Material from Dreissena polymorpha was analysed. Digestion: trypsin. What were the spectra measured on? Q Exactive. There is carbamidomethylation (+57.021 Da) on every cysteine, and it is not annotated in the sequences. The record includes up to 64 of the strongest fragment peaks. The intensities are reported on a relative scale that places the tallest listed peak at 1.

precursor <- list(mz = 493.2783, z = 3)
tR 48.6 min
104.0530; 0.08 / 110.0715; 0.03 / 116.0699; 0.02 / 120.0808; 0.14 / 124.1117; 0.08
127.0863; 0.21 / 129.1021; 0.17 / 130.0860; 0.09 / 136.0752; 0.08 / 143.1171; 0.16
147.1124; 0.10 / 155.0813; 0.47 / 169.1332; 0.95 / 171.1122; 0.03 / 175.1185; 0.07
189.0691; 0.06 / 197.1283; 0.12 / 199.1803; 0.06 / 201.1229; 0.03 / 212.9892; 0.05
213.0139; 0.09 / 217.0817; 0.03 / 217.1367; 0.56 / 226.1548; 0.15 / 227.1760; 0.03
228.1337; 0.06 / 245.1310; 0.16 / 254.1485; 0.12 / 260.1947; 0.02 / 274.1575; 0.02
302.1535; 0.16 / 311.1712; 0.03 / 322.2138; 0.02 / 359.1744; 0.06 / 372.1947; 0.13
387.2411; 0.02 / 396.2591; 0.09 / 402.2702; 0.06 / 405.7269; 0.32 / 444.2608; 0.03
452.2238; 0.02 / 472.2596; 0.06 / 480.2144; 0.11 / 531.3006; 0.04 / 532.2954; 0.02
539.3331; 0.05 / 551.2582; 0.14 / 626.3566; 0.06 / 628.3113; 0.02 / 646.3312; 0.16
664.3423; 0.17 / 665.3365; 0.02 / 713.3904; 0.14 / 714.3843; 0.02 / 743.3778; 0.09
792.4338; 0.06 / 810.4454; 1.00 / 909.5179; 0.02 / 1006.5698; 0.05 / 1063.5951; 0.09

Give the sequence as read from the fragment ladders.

The precursor at m/z 493.2783 with charge 3+ has a neutral mass of 1476.813 Da.

y series, read from the C-terminus, beginning at water plus a proton (19.018):
y1 147.1124: +128.0946 = K
y2 260.1947: +113.0823 = L/I
y4 402.2702: +142.0755 = a mass that would fit A + A
y5 539.3331: +137.0629 = H
y6 626.3566: +87.0235 = S
y7 713.3904: +87.0338 = S
y8 810.4454: +97.0550 = P
y9 909.5179: +99.0725 = V
y10 1006.5698: +97.0519 = P
y11 1063.5951: +57.0253 = G
MH+ - last y ion: 414.23 = a gap, not read here

b series, read from the N-terminus, starting from a proton (1.007):
b2 245.1310: +244.1237 = maybe F + P, or L/I + M; order not shown
b3 302.1535: +57.0225 = G
b5 472.2596: +170.1061 = maybe A + V, or G + L/I; order not shown

b 302.1535 plus y 1063.5951 differs from the neutral mass plus two protons by 113.08 = L/I

Result: {244.1237}GLGPVPSSH{142.0755}LK, incomplete where a mass is shown. L stands for leucine or isoleucine, which have the same mass.

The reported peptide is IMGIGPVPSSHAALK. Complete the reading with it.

- IM: calculated 244.125, observed 244.1237
- AA: calculated 142.074, observed 142.0755
Calculated mass 1476.812 Da; observed 1476.813 Da.

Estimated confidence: very high
Peaks accounted for:
810.4454  y8
169.1332  internal-PV-CO
217.1367  a2
155.0813  internal-GP
405.7269  y8(2+)
127.0863  internal-GP-CO
129.1021  y1-H2O
143.1171  internal-GI-CO
302.1535  b3
245.1310  b2
551.2582  internal-PSSHAA
713.3904  y7
197.1283  internal-PV
254.1485  internal-GPV
147.1124  y1
1063.5951  y11
130.0860  y1-NH3
104.0530  immonium M
189.0691  internal-MG
402.2702  y4
792.4338  y8-H2O
228.1337  internal-GIG
472.2596  b5
359.1744  internal-MGIG
626.3566  y6
1006.5698  y10
539.3331  y5
171.1122  internal-GI
444.2608  a5
110.0715  immonium H
909.5179  y9
532.2954  y11(2+)
274.1575  a3
260.1947  y2